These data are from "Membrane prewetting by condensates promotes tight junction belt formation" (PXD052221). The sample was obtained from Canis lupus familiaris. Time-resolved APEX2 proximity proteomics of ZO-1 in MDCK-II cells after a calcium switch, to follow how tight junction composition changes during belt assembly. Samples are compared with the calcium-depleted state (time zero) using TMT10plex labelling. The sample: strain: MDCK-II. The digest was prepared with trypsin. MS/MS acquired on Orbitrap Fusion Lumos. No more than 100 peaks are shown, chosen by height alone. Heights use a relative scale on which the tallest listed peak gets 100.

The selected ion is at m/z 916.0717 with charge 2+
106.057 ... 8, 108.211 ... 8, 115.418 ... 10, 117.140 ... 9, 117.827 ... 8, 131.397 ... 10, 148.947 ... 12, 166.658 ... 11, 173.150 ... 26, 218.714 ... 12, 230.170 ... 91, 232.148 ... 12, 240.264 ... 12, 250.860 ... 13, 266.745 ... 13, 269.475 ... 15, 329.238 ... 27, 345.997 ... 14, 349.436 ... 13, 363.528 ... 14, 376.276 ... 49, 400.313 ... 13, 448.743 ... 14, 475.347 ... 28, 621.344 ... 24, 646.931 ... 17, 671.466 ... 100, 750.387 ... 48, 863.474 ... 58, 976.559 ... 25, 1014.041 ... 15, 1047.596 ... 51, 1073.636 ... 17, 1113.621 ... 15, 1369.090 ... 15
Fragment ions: 376.28 = y1, 475.35 = y2, 671.47 = y4, 329.24 = b1, 621.34 = b3, 750.39 = b4, 863.47 = b5, 976.56 = b6, 1047.60 = b7, 230.17 = intact tag
Putative peptide: (+229.16)-VYEELLAIPVVK(+229.16)
Confidence: secure, 99%
Modified residues: a TMT 6/10/11-plex tag on the N-terminus and a TMT 6/10/11-plex tag on K12
Chemical formula: C82[13C]8H149N15[15N]2O22
Theoretical neutral mass: 1830.1272 Da
Cleavages seen: 9 of 11
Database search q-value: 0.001
Protein match: Bifunctional glutamate/proline--tRNA ligase (EPRS1, A0A8P0SFT2)
Location: 1193-1204